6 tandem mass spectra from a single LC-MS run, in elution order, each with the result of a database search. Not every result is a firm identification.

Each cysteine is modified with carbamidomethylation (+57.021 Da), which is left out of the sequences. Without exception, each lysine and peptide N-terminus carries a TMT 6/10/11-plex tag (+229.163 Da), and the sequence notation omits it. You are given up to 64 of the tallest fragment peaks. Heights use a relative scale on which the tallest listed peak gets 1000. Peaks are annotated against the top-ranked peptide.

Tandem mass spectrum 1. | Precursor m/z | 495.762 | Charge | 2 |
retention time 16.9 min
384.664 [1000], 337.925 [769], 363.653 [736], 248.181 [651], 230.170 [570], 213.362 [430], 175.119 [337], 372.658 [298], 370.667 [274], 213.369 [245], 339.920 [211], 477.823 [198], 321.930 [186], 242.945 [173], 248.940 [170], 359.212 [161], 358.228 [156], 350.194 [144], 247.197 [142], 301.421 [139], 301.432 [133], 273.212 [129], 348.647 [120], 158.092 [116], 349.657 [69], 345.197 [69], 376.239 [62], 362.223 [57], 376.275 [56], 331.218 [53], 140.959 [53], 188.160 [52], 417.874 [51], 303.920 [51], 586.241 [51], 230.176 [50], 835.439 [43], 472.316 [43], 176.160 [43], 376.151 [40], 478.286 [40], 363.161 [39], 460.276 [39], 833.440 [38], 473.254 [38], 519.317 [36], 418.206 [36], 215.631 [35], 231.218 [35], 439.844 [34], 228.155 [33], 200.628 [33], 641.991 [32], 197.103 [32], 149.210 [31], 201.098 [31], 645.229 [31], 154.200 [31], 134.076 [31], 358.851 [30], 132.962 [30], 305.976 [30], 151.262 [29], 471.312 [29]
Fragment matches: none
Candidate: unassigned

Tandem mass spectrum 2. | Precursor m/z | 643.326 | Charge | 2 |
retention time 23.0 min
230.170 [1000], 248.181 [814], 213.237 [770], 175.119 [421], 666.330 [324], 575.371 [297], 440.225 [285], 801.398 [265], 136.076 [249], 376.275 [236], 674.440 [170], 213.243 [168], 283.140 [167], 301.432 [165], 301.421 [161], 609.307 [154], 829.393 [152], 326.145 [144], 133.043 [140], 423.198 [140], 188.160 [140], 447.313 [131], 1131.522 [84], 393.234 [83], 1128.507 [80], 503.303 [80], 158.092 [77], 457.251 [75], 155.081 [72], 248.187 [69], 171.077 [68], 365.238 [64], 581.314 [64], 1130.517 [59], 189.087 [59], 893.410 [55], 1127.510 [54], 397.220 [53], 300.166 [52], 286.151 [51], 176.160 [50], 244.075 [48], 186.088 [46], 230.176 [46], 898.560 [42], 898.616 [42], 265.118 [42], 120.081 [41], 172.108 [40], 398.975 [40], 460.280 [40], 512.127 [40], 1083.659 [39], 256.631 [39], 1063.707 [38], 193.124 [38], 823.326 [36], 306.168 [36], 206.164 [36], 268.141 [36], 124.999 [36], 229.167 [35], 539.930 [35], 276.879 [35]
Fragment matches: 136.076 imm. Y, 158.092 y1-NH3, 175.119 y1, 230.170 tag ion, 283.140 int. PGQ, 286.151 y2-NH3, 365.238 a1, 393.234 b1, 440.225 y4-NH3, 457.251 y4, 581.314 a3, 609.307 b3, 666.330 b4, 801.398 a5, 829.393 b5, 893.410 y8
Candidate: YSEGYPGQR [0.65]

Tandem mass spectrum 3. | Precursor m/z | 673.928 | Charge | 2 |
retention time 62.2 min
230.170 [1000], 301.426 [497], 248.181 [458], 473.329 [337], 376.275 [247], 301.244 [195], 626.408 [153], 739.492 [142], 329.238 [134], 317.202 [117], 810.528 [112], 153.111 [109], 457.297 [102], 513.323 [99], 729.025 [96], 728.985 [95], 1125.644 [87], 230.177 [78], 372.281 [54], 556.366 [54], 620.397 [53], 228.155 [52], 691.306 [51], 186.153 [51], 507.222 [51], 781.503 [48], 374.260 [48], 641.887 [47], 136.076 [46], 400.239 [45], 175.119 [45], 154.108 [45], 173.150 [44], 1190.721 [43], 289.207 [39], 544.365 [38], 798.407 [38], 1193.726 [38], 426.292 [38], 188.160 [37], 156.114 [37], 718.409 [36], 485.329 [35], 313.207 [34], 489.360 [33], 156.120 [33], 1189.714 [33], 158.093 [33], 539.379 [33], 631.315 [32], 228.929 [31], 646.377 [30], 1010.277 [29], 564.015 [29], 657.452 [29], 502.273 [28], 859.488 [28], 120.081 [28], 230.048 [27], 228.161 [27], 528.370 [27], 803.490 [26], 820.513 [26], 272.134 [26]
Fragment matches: 230.170 tag ion, 289.207 a1, 317.202 b1, 376.275 y1, 400.239 b2-CH4SO, 473.329 y2, 513.323 b3-CH4SO, 544.365 y3, 626.408 b4-CH4SO, 657.452 y4, 739.492 b5-CH4SO, 803.490 b5, 810.528 b6-CH4SO
Candidate: SM[Oxidation]LLLAPK [0.65]

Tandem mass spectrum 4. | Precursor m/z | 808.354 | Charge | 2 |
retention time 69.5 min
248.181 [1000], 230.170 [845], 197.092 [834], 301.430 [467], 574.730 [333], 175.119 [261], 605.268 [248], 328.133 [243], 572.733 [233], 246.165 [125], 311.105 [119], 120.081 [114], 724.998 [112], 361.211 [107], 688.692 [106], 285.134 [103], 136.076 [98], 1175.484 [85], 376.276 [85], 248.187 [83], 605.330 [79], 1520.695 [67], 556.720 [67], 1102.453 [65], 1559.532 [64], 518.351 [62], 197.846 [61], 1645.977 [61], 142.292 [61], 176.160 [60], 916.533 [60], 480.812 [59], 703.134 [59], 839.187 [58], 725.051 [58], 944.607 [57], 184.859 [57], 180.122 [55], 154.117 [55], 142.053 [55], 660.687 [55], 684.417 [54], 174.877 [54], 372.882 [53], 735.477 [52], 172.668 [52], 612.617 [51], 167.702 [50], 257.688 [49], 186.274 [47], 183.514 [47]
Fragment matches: none
Candidate: no confident match

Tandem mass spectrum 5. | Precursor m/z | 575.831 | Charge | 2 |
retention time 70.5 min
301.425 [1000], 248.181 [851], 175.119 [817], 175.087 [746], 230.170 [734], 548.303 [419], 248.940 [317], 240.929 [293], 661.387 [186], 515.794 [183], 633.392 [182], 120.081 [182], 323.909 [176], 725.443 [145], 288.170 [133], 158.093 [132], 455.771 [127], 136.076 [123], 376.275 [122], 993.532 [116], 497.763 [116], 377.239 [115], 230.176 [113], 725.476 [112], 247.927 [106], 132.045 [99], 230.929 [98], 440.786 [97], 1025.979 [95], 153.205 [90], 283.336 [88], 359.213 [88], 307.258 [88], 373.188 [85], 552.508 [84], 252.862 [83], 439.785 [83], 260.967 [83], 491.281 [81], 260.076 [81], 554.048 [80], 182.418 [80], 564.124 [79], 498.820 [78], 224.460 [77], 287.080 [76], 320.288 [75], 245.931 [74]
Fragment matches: none
Candidate: not identified

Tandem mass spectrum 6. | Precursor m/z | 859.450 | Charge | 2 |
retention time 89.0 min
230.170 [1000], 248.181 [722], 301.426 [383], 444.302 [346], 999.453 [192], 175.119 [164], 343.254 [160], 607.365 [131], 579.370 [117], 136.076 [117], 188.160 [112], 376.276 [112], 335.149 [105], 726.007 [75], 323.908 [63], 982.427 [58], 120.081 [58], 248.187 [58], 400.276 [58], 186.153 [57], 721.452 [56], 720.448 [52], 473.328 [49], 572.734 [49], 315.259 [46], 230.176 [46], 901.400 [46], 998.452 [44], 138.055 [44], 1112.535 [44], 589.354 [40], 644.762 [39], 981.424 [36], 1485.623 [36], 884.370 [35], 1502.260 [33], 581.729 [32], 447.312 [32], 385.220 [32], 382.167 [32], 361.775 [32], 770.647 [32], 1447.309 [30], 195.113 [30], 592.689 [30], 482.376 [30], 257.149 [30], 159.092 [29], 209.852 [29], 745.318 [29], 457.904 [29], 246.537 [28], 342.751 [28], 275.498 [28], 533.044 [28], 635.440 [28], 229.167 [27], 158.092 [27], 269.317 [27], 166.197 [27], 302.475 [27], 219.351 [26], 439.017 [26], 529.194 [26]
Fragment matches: 136.076 imm. Y, 158.092 y1-NH3, 159.092 imm. W, 175.119 y1, 230.170 tag ion, 315.259 a1, 335.149 y2, 343.254 b1, 444.302 b2, 579.370 a3, 589.354 b3-H2O, 607.365 b3, 720.448 b4, 884.370 y7-NH3, 901.400 y7, 981.424 y8-NH3, 998.452 y8
Candidate: LTYLPPPWGECR [0.95]
Calculated monoisotopic mass: 1716.8861 Da

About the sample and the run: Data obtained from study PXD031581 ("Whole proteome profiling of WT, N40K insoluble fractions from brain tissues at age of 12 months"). Sample species: Mus musculus. Insoluble proteome of hippocampus from 12-month-old wild-type and N40K transgenic mice (splicing-related Alzheimer's disease model) was profiled to find protein changes in insoluble fractions. Samples were TMT-multiplexed and fractionated by basic pH reverse-phase chromatography before LC-MS/MS. Sample conditions: run type: fraction series; material: hippocampus; time: 12 months of age; extract: RIPA-insoluble fraction (8 M urea, 2% SDS); tmt mix: wild type and N40K transgenic; fraction: 30. The protease here was trypsin. MS/MS on Q Exactive HF, fragmentation by HCD.